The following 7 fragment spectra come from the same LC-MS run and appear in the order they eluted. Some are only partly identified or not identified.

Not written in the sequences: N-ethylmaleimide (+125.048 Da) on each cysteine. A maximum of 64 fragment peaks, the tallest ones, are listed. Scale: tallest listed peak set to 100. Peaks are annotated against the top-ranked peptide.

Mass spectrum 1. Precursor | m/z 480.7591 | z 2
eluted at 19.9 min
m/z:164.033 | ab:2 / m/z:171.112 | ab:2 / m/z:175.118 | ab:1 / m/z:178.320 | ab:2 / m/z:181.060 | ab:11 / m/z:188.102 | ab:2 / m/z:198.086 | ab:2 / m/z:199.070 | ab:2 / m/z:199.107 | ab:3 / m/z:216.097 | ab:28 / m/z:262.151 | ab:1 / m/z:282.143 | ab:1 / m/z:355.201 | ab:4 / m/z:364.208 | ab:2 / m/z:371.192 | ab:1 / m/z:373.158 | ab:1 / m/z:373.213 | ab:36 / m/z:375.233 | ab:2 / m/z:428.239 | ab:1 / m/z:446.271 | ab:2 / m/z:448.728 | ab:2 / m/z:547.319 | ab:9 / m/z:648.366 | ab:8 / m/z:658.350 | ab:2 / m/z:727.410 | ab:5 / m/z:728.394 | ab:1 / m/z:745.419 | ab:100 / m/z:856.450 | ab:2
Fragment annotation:
- 175.118: y1
- 262.151: y2
- 375.233: y3
- 446.271: y4
- 547.319: y5
- 648.366: y6
- 745.419: y7
- 373.213: y7^2+
- 216.097: b2
- 727.410: y7-H2O
- 728.394: y7-NH3
- 364.208: y7-H2O^2+
- 856.450: y8-NH3
- 428.239: y8-H2O^2+
- 198.086: b2-H2O
- 199.070: b2-NH3
- 188.102: a2
- 171.112: PT-CO internal
- 199.107: PT internal
- 371.192: PTTA internal
Match: SQPTTAISR [high, 99%]
Modified residues: none; Precursor neutral mass: 959.504 Da

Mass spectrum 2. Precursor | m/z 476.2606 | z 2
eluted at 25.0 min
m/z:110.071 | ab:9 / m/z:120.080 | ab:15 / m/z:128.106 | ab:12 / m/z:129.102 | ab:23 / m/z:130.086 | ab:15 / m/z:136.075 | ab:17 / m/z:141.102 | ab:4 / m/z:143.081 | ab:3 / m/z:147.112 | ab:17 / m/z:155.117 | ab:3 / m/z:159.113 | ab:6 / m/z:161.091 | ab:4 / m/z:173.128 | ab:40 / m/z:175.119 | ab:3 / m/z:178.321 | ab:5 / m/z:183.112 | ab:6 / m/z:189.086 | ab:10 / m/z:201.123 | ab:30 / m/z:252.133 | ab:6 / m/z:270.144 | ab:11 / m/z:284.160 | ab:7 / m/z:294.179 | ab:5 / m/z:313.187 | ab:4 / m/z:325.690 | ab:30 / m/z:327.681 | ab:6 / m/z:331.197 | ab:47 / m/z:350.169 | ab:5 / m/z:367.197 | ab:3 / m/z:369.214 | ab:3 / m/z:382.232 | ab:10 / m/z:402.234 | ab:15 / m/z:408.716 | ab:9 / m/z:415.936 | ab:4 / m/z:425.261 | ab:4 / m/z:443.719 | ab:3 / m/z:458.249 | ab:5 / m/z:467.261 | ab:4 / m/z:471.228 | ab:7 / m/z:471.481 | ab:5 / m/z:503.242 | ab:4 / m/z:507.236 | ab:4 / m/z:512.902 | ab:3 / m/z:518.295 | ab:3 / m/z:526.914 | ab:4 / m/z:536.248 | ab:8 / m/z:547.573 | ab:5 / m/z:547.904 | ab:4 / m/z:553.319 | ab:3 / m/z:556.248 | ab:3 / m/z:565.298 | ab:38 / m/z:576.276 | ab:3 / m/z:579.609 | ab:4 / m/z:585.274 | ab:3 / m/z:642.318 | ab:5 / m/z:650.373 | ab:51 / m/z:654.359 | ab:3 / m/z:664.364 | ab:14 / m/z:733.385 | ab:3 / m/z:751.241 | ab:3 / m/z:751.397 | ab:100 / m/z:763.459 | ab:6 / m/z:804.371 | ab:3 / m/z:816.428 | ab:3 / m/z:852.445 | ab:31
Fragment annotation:
- 147.112: y1
- 331.197: y3
- 402.234: y4
- 565.298: y5
- 664.364: y6
- 751.397: y7
- 852.445: y8
- 201.123: b2
- 129.102: y1-H2O
- 130.086: y1-NH3
- 313.187: y3-H2O
- 733.385: y7-H2O
- 367.197: y7-H2O^2+
- 183.112: b2-H2O
- 270.144: b3-H2O
- 369.214: b4-H2O
- 173.128: a2
- 161.091: TS-CO internal
- 189.086: TS internal
- 350.169: SVY internal
- 136.075: imm(Y)
Match: VTSVYAPSK [high, 99%]
Modified residues: none; Precursor neutral mass: 950.507 Da

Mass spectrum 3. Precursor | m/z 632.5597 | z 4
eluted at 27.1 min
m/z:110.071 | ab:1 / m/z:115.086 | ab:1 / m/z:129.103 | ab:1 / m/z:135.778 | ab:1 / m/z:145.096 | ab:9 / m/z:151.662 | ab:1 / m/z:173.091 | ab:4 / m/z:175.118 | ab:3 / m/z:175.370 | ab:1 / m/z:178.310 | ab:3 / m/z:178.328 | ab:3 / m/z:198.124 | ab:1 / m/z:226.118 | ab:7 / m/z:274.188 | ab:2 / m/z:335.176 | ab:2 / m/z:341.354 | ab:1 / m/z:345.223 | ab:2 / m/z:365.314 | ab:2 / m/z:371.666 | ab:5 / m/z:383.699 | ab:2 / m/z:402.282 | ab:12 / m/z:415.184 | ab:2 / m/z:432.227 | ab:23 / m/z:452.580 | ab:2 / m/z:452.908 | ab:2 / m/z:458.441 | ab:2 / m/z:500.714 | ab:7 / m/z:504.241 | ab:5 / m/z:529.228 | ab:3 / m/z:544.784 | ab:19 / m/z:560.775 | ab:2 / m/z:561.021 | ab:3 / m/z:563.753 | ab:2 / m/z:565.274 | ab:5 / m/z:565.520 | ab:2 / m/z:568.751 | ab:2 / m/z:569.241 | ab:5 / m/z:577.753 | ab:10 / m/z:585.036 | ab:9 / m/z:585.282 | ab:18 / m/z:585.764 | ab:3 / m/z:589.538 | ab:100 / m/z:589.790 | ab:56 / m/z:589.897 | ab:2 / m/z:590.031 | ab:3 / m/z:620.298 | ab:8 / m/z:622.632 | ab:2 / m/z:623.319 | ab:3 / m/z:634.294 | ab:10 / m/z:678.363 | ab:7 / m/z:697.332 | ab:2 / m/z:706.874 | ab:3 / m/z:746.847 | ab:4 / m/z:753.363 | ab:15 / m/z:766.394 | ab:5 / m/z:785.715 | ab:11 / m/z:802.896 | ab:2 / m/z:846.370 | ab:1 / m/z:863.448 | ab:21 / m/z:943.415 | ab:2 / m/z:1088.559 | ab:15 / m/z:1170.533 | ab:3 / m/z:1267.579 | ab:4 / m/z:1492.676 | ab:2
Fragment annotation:
- 175.118: y1
- 335.176: y6^2+
- 766.394: y7
- 383.699: y7^2+
- 863.448: y8
- 432.227: y8^2+
- 1088.559: y10
- 544.784: y10^2+
- 678.363: y13^2+
- 452.580: y13^3+
- 706.874: y14^2+
- 622.632: y18^3+
- 697.332: y20^3+
- 753.363: y22^3+
- 565.274: y22^4+
- 785.715: y23^3+
- 589.538: y23^4+
- 173.091: b2
- 620.298: b19^3+
- 577.753: b12-H2O^2+
- 145.096: a2
- 110.071: imm(H)
- 589.790: y23^4+ M+1
Match: TAPPASHHDSNGPGIPQPPHTAGQR [fairly high, 90%]
Modified residues: none; Precursor neutral mass: 2526.210 Da

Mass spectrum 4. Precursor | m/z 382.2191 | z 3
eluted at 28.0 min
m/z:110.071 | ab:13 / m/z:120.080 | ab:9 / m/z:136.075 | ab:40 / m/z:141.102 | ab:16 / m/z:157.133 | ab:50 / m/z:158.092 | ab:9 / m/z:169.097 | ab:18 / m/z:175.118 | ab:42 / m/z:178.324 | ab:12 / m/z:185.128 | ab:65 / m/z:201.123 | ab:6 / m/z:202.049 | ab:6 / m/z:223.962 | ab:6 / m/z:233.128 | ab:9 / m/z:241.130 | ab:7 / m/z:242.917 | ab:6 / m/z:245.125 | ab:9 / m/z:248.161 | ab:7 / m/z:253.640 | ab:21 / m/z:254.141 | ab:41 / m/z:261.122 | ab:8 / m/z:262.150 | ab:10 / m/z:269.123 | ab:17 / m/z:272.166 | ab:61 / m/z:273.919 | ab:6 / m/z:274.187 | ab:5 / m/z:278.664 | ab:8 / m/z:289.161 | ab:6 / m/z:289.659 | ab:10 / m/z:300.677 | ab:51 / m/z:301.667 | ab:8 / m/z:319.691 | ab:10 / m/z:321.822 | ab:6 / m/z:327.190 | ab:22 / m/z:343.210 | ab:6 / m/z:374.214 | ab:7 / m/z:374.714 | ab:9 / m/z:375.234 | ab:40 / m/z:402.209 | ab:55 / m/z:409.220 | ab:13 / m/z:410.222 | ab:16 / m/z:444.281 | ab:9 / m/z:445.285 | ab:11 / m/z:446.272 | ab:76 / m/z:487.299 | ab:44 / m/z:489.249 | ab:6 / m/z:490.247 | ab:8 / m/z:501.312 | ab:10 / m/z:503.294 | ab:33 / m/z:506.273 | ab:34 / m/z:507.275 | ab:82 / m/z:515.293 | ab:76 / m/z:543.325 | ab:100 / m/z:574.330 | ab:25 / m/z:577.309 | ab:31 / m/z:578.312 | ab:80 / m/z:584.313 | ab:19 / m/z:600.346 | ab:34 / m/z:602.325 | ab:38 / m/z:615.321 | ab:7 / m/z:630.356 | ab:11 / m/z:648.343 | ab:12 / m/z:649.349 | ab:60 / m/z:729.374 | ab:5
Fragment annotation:
- 175.118: y1
- 262.150: y2
- 375.234: y3
- 446.272: y4
- 543.325: y5
- 272.166: y5^2+
- 630.356: y6
- 402.209: b4
- 515.293: b5
- 602.325: b6
- 301.667: b6^2+
- 158.092: y1-NH3
- 245.125: y2-NH3
- 584.313: b6-H2O
- 374.214: a4
- 487.299: a5
- 574.330: a6
Match: RSTGLSPALSR [high, 99%]
Modified residues: none; Precursor neutral mass: 1143.635 Da

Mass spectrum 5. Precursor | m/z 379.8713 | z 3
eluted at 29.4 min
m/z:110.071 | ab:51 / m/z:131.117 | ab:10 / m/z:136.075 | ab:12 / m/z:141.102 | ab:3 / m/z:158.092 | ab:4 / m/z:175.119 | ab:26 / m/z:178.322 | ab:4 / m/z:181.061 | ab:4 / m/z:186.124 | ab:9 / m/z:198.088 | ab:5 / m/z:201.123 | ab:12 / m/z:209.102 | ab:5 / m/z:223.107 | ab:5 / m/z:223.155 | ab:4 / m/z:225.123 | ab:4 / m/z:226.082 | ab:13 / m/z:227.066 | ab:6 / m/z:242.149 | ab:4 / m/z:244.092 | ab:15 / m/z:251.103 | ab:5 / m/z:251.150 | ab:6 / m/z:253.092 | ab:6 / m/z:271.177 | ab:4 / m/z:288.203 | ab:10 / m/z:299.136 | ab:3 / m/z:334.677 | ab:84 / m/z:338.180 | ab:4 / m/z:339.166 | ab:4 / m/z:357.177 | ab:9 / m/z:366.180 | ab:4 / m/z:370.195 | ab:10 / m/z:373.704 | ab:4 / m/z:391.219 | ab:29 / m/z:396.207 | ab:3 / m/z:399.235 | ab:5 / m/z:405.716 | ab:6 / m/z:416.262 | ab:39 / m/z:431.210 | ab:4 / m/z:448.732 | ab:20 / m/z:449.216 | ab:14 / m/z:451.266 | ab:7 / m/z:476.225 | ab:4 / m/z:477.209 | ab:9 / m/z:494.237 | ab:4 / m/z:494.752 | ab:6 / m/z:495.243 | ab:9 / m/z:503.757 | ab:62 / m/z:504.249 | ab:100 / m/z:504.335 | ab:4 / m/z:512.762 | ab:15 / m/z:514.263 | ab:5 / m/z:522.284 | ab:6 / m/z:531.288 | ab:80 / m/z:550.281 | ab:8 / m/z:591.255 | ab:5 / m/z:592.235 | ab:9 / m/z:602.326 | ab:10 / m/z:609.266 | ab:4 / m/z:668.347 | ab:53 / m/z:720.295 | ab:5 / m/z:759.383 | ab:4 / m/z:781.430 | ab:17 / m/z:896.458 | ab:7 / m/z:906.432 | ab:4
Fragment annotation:
- 175.119: y1
- 288.203: y2
- 416.262: y3
- 531.288: y4
- 668.347: y5
- 334.677: y5^2+
- 781.430: y6
- 391.219: y6^2+
- 896.458: y7
- 448.732: y7^2+
- 512.762: y8^2+
- 242.149: b2
- 357.177: b3
- 158.092: y1-NH3
- 271.177: y2-NH3
- 399.235: y3-NH3
- 514.263: y4-NH3
- 503.757: y8-H2O^2+
- 504.249: y8-NH3^2+
- 225.123: b2-NH3
- 339.166: b3-H2O
- 223.155: LH-CO internal
- 244.092: QD internal
- 251.150: LH internal
- 253.092: HD internal
- 494.237: QDLH internal
- 110.071: imm(H)
Match: IQDLHDQLR [high, 99%]
Modified residues: none; Precursor neutral mass: 1136.592 Da

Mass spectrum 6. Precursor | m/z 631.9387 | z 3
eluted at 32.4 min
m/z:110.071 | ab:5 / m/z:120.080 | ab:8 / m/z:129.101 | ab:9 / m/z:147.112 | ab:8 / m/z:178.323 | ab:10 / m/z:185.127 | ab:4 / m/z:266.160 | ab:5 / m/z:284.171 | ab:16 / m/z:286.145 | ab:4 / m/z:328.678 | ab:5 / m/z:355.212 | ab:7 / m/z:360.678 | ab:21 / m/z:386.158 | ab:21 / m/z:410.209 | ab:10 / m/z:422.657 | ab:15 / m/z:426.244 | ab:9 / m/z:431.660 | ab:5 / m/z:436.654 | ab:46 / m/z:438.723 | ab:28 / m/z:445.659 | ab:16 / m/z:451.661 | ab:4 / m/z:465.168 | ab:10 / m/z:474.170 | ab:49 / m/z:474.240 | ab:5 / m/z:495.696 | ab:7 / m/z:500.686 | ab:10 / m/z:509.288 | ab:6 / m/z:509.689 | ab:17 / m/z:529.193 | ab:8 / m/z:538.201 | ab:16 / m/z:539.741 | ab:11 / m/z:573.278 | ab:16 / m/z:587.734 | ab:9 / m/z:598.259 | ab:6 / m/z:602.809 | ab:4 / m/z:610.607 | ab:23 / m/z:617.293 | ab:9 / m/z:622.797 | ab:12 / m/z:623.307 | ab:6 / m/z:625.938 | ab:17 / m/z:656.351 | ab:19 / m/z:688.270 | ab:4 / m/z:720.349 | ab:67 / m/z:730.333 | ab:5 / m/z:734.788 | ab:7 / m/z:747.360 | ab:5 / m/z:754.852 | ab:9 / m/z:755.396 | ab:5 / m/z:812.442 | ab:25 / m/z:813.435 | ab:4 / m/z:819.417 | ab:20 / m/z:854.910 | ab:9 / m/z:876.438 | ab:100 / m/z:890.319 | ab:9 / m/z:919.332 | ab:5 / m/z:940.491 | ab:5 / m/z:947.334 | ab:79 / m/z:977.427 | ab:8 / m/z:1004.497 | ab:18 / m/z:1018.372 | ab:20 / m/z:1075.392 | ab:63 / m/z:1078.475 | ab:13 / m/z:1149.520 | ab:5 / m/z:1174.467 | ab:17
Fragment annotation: none made
Match: none found
Precursor neutral mass: 1892.794 Da

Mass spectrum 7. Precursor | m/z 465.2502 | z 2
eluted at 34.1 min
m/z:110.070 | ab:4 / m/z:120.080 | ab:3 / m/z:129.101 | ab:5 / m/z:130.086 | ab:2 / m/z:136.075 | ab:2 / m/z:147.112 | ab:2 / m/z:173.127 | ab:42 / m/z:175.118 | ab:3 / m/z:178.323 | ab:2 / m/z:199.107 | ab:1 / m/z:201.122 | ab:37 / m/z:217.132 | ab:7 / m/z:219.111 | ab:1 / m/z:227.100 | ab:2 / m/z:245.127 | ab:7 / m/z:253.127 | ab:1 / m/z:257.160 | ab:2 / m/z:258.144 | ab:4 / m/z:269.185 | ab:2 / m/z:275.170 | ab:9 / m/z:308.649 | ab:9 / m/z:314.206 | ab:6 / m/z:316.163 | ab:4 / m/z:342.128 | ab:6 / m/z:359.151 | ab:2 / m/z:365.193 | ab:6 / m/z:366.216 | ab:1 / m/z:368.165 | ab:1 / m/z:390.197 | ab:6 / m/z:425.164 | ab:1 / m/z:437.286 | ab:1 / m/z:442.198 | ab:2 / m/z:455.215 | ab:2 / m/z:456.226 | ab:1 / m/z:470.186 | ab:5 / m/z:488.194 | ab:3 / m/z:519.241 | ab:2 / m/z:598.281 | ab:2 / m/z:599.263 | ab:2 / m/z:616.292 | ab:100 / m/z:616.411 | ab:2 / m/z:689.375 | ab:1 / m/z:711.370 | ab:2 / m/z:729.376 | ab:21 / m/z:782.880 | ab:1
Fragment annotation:
- 147.112: y1
- 275.170: y2
- 390.197: y3
- 519.241: y4
- 616.292: y5
- 308.649: y5^2+
- 729.376: y6
- 365.193: y6^2+
- 201.122: b2
- 314.206: b3
- 129.101: y1-H2O
- 130.086: y1-NH3
- 257.160: y2-H2O
- 258.144: y2-NH3
- 598.281: y5-H2O
- 599.263: y5-NH3
- 711.370: y6-H2O
- 173.127: a2
- 199.107: PE-CO internal
- 227.100: PE internal
- 342.128: PED internal
- 455.215: LPED internal
- 470.186: PEDQ internal
Match: LSLPEDQK [medium, 75%]
Precursor neutral mass: 928.486 Da

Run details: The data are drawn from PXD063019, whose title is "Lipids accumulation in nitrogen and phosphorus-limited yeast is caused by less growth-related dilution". Species in the dataset: Yarrowia lipolytica and Rhodotorula toruloides. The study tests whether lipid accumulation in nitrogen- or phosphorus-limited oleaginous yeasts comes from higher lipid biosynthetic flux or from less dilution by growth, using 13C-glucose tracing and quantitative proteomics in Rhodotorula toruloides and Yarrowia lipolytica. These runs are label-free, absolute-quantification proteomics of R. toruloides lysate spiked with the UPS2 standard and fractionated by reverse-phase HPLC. Recorded for this sample: strain: IFO0880; material: cells; method: label-free data-dependent acquisition, Orbitrap Fusion Lumos. The protease used was trypsin. The fragmentation method was HCD.